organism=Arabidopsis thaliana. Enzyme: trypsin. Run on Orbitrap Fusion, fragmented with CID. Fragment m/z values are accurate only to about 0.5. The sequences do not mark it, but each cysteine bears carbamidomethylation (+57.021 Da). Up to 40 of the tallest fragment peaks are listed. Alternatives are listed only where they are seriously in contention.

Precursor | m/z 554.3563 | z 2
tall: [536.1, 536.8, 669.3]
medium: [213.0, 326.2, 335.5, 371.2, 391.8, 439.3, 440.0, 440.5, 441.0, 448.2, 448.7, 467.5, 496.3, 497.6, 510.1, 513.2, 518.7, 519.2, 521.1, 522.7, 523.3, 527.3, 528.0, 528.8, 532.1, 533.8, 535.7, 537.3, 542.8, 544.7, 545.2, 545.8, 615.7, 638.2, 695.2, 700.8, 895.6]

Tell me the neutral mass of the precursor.
Neutral mass = 2 × (m/z − 1.00728) = 1106.698 Da.

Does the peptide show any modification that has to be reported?
Modifications to report: none.

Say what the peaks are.
y5 at 669.3 | y6^2 at 391.8 | y7 at 895.6 | y7^2 at 448.2 | b2 at 213.0 | b3 at 326.2 | b4 at 439.3 | precursor-18^2 at 545.2

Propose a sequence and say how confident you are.
IVLLPFLHR
Probability: 98%

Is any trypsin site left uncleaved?
The peptide contains none.

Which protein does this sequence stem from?
Uncharacterized protein (C24_LOCUS16211, A0A5S9XMB3), residues 112 to 120 (shared; other genes: 5).